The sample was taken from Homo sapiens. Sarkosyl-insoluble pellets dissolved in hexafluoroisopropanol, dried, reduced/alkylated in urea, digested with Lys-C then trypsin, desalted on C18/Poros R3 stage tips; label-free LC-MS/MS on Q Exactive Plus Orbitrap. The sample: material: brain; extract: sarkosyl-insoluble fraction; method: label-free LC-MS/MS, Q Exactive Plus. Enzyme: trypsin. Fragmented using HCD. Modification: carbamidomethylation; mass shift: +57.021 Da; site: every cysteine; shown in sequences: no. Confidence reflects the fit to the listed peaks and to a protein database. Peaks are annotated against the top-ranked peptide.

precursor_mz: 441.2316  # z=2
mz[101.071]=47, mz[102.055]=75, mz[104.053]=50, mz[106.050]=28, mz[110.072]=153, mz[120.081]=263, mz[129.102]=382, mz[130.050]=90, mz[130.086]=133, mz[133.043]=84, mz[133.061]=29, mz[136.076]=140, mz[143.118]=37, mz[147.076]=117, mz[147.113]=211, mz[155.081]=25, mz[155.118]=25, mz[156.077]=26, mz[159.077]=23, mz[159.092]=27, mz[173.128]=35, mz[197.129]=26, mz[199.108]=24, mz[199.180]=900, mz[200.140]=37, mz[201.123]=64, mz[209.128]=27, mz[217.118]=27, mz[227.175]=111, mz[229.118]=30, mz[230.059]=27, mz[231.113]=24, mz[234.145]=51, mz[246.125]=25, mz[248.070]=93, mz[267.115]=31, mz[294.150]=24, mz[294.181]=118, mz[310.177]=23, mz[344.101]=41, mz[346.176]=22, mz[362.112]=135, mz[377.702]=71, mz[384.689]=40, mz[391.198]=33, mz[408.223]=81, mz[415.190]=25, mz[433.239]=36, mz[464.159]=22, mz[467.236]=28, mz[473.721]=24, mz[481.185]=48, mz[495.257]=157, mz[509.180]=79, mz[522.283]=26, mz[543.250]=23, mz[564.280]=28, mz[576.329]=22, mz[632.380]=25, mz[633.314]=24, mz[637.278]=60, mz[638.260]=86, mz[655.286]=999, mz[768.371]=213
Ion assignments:
| m/z | ion |
|---|---|
| 120.081 | imm. F |
| 129.102 | y1-H2O |
| 130.086 | y1-NH3 |
| 133.043 | imm. C(cam) |
| 147.113 | y1 |
| 199.180 | a2 |
| 227.175 | b2 |
| 230.059 | CS-H2O internal |
| 248.070 | CS internal |
| 294.181 | y2 |
| 344.101 | CSN-H2O internal |
| 362.112 | CSN internal |
| 384.689 | y6 2+ |
| 391.198 | y3-NH3 |
| 408.223 | y3 |
| 495.257 | y4 |
| 509.180 | CSNF internal |
| 637.278 | y5-H2O |
| 638.260 | y5-NH3 |
| 655.286 | y5 |
| 768.371 | y6 |
Ranked matches:
1. LICSNFK: very strong, 99%
Calculated mass: 880.4477 Da | Bonds covered: 6 of 6 | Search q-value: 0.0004 | Protein: Myotubularin-related protein 10 (MTMR10, Q9NXD2) | Species: Homo sapiens